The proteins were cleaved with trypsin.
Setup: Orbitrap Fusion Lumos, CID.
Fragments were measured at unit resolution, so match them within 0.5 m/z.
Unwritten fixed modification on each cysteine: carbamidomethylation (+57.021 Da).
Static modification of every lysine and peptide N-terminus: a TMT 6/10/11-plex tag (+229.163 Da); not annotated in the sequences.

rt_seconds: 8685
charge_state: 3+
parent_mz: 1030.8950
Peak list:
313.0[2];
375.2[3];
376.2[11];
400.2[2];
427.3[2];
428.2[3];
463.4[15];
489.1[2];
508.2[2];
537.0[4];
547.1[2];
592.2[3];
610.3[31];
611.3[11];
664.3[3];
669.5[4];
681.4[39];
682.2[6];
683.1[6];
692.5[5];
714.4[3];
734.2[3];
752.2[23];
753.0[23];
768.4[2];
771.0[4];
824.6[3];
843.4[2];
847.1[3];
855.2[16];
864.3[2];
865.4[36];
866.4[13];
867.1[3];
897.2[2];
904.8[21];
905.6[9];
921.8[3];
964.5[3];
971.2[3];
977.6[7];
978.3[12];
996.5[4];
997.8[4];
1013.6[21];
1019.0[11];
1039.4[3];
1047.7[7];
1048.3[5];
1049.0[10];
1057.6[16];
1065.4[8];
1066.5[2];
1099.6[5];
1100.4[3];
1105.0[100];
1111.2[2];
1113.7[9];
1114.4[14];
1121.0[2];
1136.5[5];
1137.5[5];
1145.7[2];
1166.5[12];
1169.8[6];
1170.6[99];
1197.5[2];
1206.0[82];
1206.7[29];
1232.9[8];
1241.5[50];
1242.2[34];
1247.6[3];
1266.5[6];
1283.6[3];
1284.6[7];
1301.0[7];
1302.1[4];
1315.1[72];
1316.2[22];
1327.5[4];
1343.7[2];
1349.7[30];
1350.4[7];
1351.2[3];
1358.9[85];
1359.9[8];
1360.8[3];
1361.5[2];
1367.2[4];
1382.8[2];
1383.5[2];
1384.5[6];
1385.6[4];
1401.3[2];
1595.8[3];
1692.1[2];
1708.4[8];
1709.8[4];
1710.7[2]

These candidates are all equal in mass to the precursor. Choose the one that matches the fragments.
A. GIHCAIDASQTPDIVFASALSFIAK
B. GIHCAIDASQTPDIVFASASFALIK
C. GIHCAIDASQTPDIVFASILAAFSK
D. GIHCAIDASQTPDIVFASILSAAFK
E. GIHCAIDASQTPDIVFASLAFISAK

The answer is C.

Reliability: 99%
Peak annotations: y1 376.2 | y2 463.4 | y3 610.3 | y4 681.4 | y5 752.2 | y6 865.4 | y10 1283.6 | y11 1382.8 | b2 400.2 | b5 768.4 | b7 996.5 | b11 1383.5 | b13 1595.8 | b14(2+) 855.2 | b17(2+) 1013.6 | b19(2+) 1113.7 | b21(2+) 1206.0 | b22(2+) 1241.5 | b23(2+) 1315.1 | y4-17 664.3 | y15(2+) or b15(2+) 904.8 | b16(2+) or b7-18 978.3 | y3 iso1 611.3 | y6 iso1 866.4